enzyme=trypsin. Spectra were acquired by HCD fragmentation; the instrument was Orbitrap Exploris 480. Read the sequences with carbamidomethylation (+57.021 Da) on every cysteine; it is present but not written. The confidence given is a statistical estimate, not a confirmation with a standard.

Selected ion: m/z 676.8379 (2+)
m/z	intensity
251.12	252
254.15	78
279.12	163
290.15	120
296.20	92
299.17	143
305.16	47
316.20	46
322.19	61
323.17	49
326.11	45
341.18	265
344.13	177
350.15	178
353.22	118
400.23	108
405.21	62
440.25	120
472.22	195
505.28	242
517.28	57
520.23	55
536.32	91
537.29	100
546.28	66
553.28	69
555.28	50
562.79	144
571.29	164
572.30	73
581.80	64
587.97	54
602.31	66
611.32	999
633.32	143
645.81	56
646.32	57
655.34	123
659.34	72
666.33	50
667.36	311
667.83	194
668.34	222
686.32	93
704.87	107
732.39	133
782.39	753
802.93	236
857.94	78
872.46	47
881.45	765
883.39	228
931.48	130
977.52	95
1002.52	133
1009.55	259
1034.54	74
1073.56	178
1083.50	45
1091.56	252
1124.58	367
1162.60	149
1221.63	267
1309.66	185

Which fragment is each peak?
611.32 y10^2+, 881.45 y7, 782.39 y6, 1124.58 y9, 667.36 y5, 1221.63 y10, 341.18 PDK internal, 1009.55 y8, 505.28 y8^2+, 472.22 b4, 667.83 parent-H2O^2+, 344.13 b3, 571.29 b5, 562.79 y9^2+, 440.25 PDKV internal, 686.32 b6, 536.32 y4, 553.28 b5-H2O, 602.31 y10-H2O^2+, 322.19 y2, 555.28 PDKVD internal, 305.16 y2-NH3, 326.11 b3-H2O

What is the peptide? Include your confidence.
MPDKVDMTIFR
Confidence: 0.99
Probable second peptide in the scan: ANLQPVVFAGGPTLEHPQR (3+, m/z 677.70): 299.17 b3, 400.23 y3, 537.29 y4, 666.33 y5, 977.52 y8, 1034.54 y9, 1091.56 y10, 1162.60 y11, 1309.66 y12